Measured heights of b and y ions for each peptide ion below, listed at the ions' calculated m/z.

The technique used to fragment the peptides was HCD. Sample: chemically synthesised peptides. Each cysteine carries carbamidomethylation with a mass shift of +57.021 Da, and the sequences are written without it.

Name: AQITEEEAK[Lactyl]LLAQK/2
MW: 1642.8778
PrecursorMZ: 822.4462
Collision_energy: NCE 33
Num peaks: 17
147.113 137 y1+
200.103 999 b2+
275.171 89 y2+
313.187 142 b3+
346.208 274 y3+
414.235 257 b4+
459.293 213 y4+
572.377 211 y5+
772.493 99 y6+
843.530 203 y7+
872.400 39 b8+
972.572 102 y8+
1072.516 52 b9+
1101.615 222 y9+
1230.658 160 y10+
1331.705 351 y11+
1444.789 156 y12+

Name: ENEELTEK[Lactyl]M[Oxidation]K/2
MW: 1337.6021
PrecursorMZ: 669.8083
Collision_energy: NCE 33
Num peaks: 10
147.113 753 y1+
244.093 827 b2+
294.148 595 y2+
373.135 250 b3+
494.264 397 y3+
605.287 174 y9++
623.307 353 y4+
724.355 999 y5+
837.439 723 y6+
966.481 438 y7+

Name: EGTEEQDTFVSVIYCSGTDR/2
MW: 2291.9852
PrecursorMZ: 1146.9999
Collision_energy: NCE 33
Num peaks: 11
175.119 462 y1+
290.146 78 y2+
695.278 264 y6+
858.341 662 y7+
971.425 483 y8+
1070.494 153 y9+
1157.526 999 y10+
1256.594 551 y11+
1403.662 392 y12+
1504.710 125 y13+
1619.737 232 y14+